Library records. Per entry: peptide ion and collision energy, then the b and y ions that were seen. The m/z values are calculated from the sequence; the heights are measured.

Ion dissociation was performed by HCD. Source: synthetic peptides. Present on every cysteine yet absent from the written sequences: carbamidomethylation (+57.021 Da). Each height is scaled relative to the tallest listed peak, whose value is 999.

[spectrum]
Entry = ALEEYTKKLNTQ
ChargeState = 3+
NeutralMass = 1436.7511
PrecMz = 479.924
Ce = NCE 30
Mass  rel_int  Ion
147.076  300  y1
185.128  240  b2
248.124  170  y2
314.171  10  b3
362.167  20  y3
416.748  40  y7(2+)
475.251  20  y4
498.280  180  y8(2+)
562.801  210  y9(2+)
603.346  90  y5
627.322  999  y10(2+)
683.864  330  y11(2+)
731.441  80  y6
832.489  100  y7
995.552  60  y8
1124.595  20  y9

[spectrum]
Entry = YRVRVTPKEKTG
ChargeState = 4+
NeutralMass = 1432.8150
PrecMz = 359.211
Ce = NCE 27
Mass  rel_int  Ion
177.087  60  y2
259.157  20  b6(3+)
288.174  80  b4(2+)
305.182  70  y3
320.172  30  b2
330.190  70  y6(2+)
334.207  80  b8(3+)
337.708  50  b5(2+)
372.224  10  y10(3+)
377.221  60  b9(3+)
388.232  999  b6(2+)
419.240  30  b3
419.919  250  b10(3+)
434.225  220  y4
436.759  40  b7(2+)
453.602  70  b11(3+)
500.806  150  b8(2+)
562.320  70  y5
565.327  70  b9(2+)
629.375  20  b10(2+)
659.372  20  y6

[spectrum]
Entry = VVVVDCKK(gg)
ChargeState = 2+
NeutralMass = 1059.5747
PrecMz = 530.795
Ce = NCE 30
Mass  rel_int  Ion
199.144  929  b2
261.156  40  y1
298.213  260  b3
382.192  40  y5(2+)
389.251  70  y2
397.281  20  b4
431.726  130  y6(2+)
481.260  60  y7(2+)
549.281  230  y3
664.308  599  y4
763.377  689  y5
862.445  999  y6
961.514  70  y7

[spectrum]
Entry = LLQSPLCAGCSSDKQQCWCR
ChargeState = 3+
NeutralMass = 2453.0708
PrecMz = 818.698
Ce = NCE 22
Mass  rel_int  Ion
175.119  20  y1
227.175  363  b2
355.234  303  b3
442.266  212  b4
521.229  10  y3
533.240  20  y7(2+)
652.403  20  b6
677.785  20  y10(2+)
681.260  20  y4
786.311  121  y12(2+)
821.830  141  y13(2+)
883.471  20  b8
901.845  161  y14(2+)
958.387  61  y15(2+)
1006.913  999  y16(2+)
1050.429  919  y17(2+)
1114.459  565  y18(2+)
1171.001  20  y19(2+)

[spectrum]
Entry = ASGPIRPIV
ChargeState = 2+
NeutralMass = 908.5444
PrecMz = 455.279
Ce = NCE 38
Mass  rel_int  Ion
118.086  310  y1
159.076  230  b2
216.098  10  b3
231.170  40  y2
291.672  20  b6(2+)
328.223  210  y3
347.734  539  y6(2+)
376.245  20  y7(2+)
484.324  669  y4
582.336  90  b6
597.408  949  y5
679.389  20  b7
694.461  699  y6
751.482  999  y7
792.473  30  b8
838.515  340  y8

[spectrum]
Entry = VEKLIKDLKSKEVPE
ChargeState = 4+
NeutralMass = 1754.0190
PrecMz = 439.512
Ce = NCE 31
Mass  rel_int  Ion
148.060  230  y1
229.118  210  b2
245.113  999  y2
344.182  20  y3
356.242  30  b6(2+)
356.566  10  b9(3+)
357.213  90  b3
408.727  30  y7(2+)
413.755  220  b7(2+)
428.275  60  b11(3+)
465.269  230  y8(2+)
470.297  140  b4
471.289  120  b12(3+)
504.312  519  b13(3+)
509.643  40  y13(3+)
522.782  10  y9(2+)
534.345  20  b9(2+)
536.663  40  b14(3+)
552.657  70  y14(3+)
577.861  50  b10(2+)
583.381  80  b5
586.830  30  y10(2+)
641.908  170  b11(2+)
643.372  20  y11(2+)
688.351  40  y6
699.914  30  y12(2+)
706.430  190  b12(2+)
711.476  30  b6
755.964  30  b13(2+)
826.503  30  b7
929.530  20  y8
1154.714  30  b10

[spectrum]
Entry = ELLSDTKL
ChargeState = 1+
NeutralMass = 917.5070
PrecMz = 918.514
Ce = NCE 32
Mass  rel_int  Ion
243.134  999  b2
260.197  709  y2
356.218  270  b3
361.245  769  y3
476.271  340  y4
558.277  210  b5
563.304  829  y5
659.325  270  b6
676.388  360  y6
787.420  150  b7
789.472  90  y7

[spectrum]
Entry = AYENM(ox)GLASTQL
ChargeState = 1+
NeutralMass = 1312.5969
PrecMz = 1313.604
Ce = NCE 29
Mass  rel_int  Ion
235.108  121  b2
260.160  232  y2
361.208  172  y3
364.150  91  b3
448.240  131  y4
478.193  202  b4
519.277  182  y5
625.229  676  b5
632.361  81  y6
682.250  424  b6
689.383  232  y7
795.334  989  b7
836.418  192  y8
866.371  999  b8
950.461  172  y9
953.403  293  b9
1054.451  131  b10
1079.504  61  y10
1182.510  121  b11

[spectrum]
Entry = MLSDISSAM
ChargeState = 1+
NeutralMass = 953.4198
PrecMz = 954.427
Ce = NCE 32
Mass  rel_int  Ion
150.058  50  y1
221.095  80  y2
245.132  490  b2
308.127  30  y3
332.164  150  b3
395.159  40  y4
447.191  999  b4
508.244  20  y5
560.275  140  b5
647.307  60  b6
734.339  20  b7
805.376  20  b8

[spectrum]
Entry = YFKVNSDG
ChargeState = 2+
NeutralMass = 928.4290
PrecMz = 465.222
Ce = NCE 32
Mass  rel_int  Ion
191.066  316  y2
278.098  152  y3
311.139  202  b2
392.141  126  y4
439.234  76  b3
491.210  101  y5
538.302  190  b4
619.305  999  y6
652.345  114  b5
739.377  51  b6
766.373  708  y7

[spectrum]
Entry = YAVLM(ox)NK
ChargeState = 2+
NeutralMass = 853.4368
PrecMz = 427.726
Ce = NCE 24
Mass  rel_int  Ion
235.108  649  b2
261.156  50  y2
310.675  90  y5(2+)
334.176  100  b3
346.194  10  y6(2+)
408.191  130  y3
447.260  10  b4
521.275  440  y4
620.344  999  y5
691.381  420  y6